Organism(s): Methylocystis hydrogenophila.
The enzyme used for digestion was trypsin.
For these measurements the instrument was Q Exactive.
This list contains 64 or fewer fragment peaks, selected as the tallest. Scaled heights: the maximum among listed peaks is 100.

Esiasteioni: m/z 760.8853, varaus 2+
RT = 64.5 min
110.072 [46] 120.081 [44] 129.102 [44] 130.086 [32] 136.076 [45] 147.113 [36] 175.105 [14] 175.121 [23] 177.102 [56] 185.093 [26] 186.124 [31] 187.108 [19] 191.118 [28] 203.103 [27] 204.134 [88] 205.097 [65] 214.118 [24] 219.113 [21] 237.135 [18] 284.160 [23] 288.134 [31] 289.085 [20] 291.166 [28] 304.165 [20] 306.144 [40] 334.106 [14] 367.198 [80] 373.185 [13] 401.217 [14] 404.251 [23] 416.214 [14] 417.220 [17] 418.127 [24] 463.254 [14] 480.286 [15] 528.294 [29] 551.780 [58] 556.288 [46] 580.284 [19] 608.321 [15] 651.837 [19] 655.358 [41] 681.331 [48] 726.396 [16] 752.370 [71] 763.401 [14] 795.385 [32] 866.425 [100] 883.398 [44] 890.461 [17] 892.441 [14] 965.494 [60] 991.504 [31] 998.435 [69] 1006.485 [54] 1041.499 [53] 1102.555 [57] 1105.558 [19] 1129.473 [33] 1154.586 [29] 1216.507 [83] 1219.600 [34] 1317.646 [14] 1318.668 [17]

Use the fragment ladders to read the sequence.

The 2+ precursor at m/z 760.8853 corresponds to a neutral mass of 1519.756 Da.

y series, C-terminal residue first, counted from water plus a proton (19.018):
y1 147.113: +128.095 = K
y2 204.134: +57.021 = G
y3 367.198: +163.064 = Y
y4 480.286: +113.088 = L/I
y(n) 795.385: +315.099 = an unassigned stretch
y(n) 866.425: +71.040 = A
y(n) 965.494: +99.069 = V
y(n) 1102.555: +137.061 = H
MH+ exceeds the last y ion by 418.21, corresponding to an unassigned stretch

With a proton (1.007) as the starting point, the b ladder from the N-terminus reads:
b2 219.113: +218.106 = a gap (could be A + F, in either order)
b3 306.144: +87.031 = S
b5 556.288: +250.144 = a gap (could be H + L/I, in either order)
b6 655.358: +99.070 = V
b7 726.396: +71.038 = A
b(n) 1041.499: +315.103 = a gap (could be E + W, in either order)
b(n) 1154.586: +113.087 = L/I
b(n) 1317.646: +163.060 = Y
Last b ion to whole peptide (MH+, less water): 185.11 = a gap (could be G + K, in either order)

Joining the ladders at b 306.144 and y 1102.555: 113.07 = L/I

Together the steps give {218.106}SLHVA{315.103}LYGK, with each open stretch written as its mass. L = Leu or Ile.

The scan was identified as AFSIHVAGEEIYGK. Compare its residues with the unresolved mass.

AF accounts for the 218.106 gap (calc. 218.106).
GEE accounts for the 315.103 gap (calc. 315.107).
The peptide's calculated mass is 1519.767 Da.

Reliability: 90%
Peak labels:
110.072,imm. H
120.081,imm. F
129.102,y1-H2O
130.086,y1-NH3
136.076,imm. Y
147.113,y1
186.124,y2-H2O
187.108,y2-NH3
191.118,a2
204.134,y2
219.113,b2
237.135,int(HV)
288.134,b3-H2O
306.144,b3
367.198,y3
401.217,b4-H2O
463.254,y4-NH3
480.286,y4
528.294,a5
551.780,y10^2
556.288,b5
608.321,y11^2
651.837,y12^2
655.358,b6
726.396,b7
795.385,y7
866.425,y8
965.494,y9
1041.499,b10
1102.555,y10
1154.586,b11
1317.646,b12